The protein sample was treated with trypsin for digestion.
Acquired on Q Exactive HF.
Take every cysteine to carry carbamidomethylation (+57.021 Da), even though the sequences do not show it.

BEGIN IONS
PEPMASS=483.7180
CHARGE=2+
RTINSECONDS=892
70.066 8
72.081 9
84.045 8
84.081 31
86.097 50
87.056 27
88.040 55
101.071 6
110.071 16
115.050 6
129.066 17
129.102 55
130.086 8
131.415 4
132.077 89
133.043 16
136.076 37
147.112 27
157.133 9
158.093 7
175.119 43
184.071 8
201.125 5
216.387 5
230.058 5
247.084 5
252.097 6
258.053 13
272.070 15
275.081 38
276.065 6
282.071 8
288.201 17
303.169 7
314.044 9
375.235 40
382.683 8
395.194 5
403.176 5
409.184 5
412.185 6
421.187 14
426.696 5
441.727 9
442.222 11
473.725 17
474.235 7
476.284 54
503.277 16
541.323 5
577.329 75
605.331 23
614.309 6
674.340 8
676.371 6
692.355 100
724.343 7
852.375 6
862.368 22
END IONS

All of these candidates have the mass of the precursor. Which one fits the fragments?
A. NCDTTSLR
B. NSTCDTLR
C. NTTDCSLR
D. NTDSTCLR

Answer A: NCDTTSLR. Matched b and y ions: 9 for A, 4 for B, 5 for C and 4 for D.

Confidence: 99%
Fragment annotation:
y6	692.355
y5	577.329
immonium D	88.040
y4	476.284
immonium L/I	86.097
y1	175.119
y3	375.235
b2	275.081
a1	87.056
y2	288.201
immonium C(cam)	133.043
b2-17	258.053
y6-18	674.340
y1-17	158.093
int CD	276.065
y7	852.375
y7^2	426.696
a2	247.084